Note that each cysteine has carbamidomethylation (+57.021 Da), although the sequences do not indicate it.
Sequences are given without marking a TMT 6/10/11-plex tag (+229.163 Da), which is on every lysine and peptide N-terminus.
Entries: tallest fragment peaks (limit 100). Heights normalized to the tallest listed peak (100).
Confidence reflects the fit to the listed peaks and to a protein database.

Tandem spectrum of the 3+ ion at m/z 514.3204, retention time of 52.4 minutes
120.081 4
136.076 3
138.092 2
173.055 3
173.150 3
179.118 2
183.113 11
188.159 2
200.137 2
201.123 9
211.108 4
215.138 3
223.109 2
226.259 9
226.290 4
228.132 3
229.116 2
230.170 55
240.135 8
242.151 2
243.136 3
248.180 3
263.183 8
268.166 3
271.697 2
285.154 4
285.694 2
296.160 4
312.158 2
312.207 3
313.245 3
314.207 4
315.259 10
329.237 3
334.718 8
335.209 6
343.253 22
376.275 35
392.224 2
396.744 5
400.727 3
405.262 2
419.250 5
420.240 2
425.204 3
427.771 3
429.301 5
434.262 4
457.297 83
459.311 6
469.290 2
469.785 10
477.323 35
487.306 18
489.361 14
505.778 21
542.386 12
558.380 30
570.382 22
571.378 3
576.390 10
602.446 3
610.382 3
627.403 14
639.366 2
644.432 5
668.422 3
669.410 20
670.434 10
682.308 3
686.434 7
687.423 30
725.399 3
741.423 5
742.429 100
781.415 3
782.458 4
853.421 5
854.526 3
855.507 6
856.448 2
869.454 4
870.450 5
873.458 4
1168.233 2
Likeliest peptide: no confident match

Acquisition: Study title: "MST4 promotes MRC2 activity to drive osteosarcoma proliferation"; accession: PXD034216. The origin of the sample is Homo sapiens. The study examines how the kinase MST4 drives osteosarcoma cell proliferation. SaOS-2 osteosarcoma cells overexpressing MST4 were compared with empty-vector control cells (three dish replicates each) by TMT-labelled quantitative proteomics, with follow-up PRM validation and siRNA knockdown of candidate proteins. Recorded for this sample: strain: SaOS-2; material: osteosarcoma cells; tmt mix: MST4 overexpression and empty vector control, three replicates each. Digestion enzyme: trypsin. Instrument used: Orbitrap Fusion. Fragmentation used: HCD.